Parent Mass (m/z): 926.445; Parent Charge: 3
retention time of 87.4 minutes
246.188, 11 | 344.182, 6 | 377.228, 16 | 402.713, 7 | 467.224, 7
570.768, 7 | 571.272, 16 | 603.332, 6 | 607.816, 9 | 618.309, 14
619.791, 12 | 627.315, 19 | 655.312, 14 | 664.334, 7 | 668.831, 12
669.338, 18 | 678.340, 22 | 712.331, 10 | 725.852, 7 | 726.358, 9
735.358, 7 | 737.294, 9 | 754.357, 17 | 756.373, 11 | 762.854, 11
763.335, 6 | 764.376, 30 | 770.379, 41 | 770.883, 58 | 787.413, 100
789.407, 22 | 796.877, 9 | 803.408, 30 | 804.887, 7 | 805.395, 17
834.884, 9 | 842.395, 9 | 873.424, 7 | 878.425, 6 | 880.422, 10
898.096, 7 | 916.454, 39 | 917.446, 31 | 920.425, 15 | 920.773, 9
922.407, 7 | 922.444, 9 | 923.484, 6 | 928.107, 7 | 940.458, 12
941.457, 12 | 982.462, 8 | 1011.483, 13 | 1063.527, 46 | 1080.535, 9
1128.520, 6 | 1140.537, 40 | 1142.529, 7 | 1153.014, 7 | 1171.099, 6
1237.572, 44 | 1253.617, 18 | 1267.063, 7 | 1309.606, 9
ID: unknown

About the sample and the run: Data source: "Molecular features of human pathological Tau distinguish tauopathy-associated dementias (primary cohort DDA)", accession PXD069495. Organism of origin: Homo sapiens. Recorded for this sample: material: cerebral cortex; clinical group: Alzheimer disease; extract: sarkosyl-insoluble fraction. Protease used: trypsin. Instrument = timsTOF Pro.